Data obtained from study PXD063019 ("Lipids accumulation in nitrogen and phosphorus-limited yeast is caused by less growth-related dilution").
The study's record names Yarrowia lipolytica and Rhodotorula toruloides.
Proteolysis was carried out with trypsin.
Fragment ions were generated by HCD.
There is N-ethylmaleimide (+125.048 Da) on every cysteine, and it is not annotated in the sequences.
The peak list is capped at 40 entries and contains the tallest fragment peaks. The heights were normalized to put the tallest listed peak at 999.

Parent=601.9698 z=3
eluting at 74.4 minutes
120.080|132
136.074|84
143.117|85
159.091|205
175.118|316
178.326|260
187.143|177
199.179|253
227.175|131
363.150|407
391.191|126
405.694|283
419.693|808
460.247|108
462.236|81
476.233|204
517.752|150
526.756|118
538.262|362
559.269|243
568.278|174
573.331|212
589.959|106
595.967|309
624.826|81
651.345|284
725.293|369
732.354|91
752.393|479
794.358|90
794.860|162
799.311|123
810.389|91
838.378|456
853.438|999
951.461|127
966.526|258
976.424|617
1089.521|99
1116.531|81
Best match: HRSDDNLLTTLFSER
Confidence in the match: almost certain
Mods: none
Chemical formula: C76H122N24O27
Theoretical neutral mass: 1802.8911 Da
Intensity explained: 66%
Bond coverage: 8 of 14
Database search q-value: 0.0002
Order not shown by the fragments: H1-N6, S13-E14
Assignments: 120.080 is Imm-F; 175.118 is y1; 199.179 is LL-CO internal; 227.175 is LL internal; 363.150 is b6(2+); 391.191 is y3; 419.693 is b7(2+); 476.233 is b8(2+); 517.752 is b9-H2O(2+); 526.756 is b9(2+); 538.262 is y4; 568.278 is b10-H2O(2+); 595.967 is p-H2O(3+); 651.345 is y5; 725.293 is b6; 752.393 is y6; 838.378 is b7; 853.438 is y7; 951.461 is b8; 966.526 is y8